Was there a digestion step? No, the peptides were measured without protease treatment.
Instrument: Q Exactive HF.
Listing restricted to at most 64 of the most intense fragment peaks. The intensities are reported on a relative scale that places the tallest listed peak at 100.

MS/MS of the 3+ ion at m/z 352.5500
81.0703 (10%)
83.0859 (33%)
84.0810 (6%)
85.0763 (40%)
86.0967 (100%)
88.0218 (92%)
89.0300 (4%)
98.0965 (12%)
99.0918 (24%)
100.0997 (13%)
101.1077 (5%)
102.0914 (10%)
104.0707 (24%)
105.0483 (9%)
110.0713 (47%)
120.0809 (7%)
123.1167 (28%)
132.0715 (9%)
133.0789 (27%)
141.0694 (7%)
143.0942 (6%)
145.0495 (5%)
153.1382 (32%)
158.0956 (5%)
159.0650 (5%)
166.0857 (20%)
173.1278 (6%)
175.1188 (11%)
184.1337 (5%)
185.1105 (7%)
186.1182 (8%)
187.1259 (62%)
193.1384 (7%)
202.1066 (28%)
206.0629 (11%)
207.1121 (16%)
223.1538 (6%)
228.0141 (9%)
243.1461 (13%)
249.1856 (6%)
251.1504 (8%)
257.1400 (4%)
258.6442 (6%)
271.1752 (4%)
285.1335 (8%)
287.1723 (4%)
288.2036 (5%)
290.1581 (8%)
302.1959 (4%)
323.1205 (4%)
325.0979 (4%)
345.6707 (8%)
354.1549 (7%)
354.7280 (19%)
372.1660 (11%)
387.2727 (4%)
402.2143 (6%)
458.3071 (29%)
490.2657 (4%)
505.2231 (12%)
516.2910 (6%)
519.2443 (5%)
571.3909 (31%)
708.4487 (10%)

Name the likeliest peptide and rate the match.
LSFHLAVLR (confidence 99%)

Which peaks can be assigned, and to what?
86.0967 imm. L/I | 110.0713 imm. H | 571.3909 y5 | 458.3071 y4 | 354.7280 y6^2 | 175.1188 y1 | 372.1660 int SFH | 708.4487 y6 | 354.1549 int SFH-H2O | 120.0809 imm. F | 173.1278 a2 | 288.2036 y2 | 271.1752 y2-NH3 | 387.2727 y3

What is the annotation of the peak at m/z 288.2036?
m/z 288.2036: y2, the last 2 residues (LR), charge 1+.

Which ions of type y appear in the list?
y1, y2, y3, y4, y5 and y6.

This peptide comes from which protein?
Glutamine--fructose-6-phosphate aminotransferase [isomerizing] 2 (GFPT2, O94808), residues 657 to 665.